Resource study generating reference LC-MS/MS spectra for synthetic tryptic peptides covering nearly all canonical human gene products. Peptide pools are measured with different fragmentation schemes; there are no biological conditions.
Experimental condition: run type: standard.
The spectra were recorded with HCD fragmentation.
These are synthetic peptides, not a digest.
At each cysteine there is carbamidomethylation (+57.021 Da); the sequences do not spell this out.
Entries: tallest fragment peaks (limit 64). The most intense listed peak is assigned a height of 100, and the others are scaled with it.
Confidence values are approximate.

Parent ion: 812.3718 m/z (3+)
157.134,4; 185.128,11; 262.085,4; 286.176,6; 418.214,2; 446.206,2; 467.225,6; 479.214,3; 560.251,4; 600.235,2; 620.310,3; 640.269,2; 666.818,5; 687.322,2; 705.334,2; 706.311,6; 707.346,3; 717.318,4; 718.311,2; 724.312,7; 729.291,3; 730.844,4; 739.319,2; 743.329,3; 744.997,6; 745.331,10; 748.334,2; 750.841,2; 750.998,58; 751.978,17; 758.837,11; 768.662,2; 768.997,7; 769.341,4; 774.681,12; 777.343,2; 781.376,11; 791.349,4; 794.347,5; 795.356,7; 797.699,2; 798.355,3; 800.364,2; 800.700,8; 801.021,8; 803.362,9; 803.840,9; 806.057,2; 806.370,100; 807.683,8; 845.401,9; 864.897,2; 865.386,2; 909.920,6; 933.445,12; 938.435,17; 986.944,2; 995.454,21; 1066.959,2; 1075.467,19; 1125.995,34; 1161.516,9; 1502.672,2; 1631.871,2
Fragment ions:
157.134 → a2
185.128 → b2
262.085 → internal TC
286.176 → b3
418.214 → a4
446.206 → b4
467.225 → y8 2+
560.251 → b5
600.235 → b6-NH3
620.310 → y5
666.818 → y11 2+
687.322 → b12 2+
707.346 → y6
717.318 → y18 3+
729.291 → b7-NH3
730.844 → y12 2+
743.329 → b13-NH3 2+
750.998 → y19 3+
774.681 → y20 3+
781.376 → y13 2+
791.349 → b14-H2O 2+
800.364 → b14 2+
806.370 → precursor-H2O 3+
845.401 → y14 2+
864.897 → b15 2+
909.920 → y15 2+
933.445 → y8
938.435 → y16 2+
986.944 → y17-NH3 2+
995.454 → y17 2+
1066.959 → b19 2+
1075.467 → y18 2+
1125.995 → y19 2+
1161.516 → y20 2+
1502.672 → b13
Match: IATCNGEQTQNREPESPYGQR (0.99)
Molecular formula: C98H155N33O38S
Theoretical neutral mass: 2434.0931 Da
Error: +0.2 ppm
Neutral mass: 2434.094 Da
Residues the ladder does not order: N11-R12, P17-G19, Q20-R21